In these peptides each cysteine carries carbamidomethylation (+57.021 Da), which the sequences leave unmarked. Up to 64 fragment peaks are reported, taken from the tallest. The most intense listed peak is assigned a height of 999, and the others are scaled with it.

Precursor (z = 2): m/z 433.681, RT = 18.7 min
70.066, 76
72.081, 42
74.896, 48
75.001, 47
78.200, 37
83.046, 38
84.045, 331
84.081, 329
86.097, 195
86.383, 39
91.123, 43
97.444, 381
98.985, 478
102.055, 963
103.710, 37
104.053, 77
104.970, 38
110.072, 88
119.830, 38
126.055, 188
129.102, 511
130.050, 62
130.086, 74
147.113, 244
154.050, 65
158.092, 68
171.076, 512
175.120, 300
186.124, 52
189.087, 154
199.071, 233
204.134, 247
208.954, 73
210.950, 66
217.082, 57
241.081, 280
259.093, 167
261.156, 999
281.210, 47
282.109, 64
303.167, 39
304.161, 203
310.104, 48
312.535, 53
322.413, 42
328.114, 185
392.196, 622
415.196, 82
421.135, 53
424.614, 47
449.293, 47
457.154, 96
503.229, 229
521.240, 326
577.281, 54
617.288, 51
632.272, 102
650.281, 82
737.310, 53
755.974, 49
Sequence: ESEEMGGK
Reliability: very high, 99%
Mods: none
Share of listed intensity explained: 63%
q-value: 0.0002
From protein: Microtubule-associated protein 2 (Map2, P20357)
Location: 981-988
Precursor neutral mass: 865.347 Da
Interpreted peaks:
70.066, 76 none
72.081, 42 none
74.896, 48 none
75.001, 47 none
78.200, 37 none
83.046, 38 none
84.045, 331 immonium E-H2O
84.081, 329 immonium K-NH3
86.097, 195 none
86.383, 39 none
91.123, 43 none
97.444, 381 none
98.985, 478 none
102.055, 963 a1
103.710, 37 none
104.053, 77 immonium M
104.970, 38 none
110.072, 88 none
119.830, 38 none
126.055, 188 none
129.102, 511 y1-H2O
130.050, 62 none
130.086, 74 y1-NH3
147.113, 244 y1
154.050, 65 none
158.092, 68 none
171.076, 512 none
175.120, 300 none
186.124, 52 y2-H2O
189.087, 154 a2
199.071, 233 b2-H2O
204.134, 247 y2
208.954, 73 none
210.950, 66 none
217.082, 57 b2
241.081, 280 internal EE-H2O
259.093, 167 internal EE
261.156, 999 y3
281.210, 47 none
282.109, 64 none
303.167, 39 none
304.161, 203 none
310.104, 48 none
312.535, 53 none
322.413, 42 none
328.114, 185 b3-H2O
392.196, 622 y4
415.196, 82 none
421.135, 53 none
424.614, 47 none
449.293, 47 none
457.154, 96 b4-H2O
503.229, 229 y5-H2O
521.240, 326 y5
577.281, 54 none
617.288, 51 none
632.272, 102 y6-H2O
650.281, 82 y6
737.310, 53 y7
755.974, 49 none

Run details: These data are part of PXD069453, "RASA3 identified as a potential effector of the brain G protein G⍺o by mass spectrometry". The sample was obtained from Mus musculus. Peptides were generated by digestion with trypsin. Run on Q Exactive Plus, fragmented with HCD.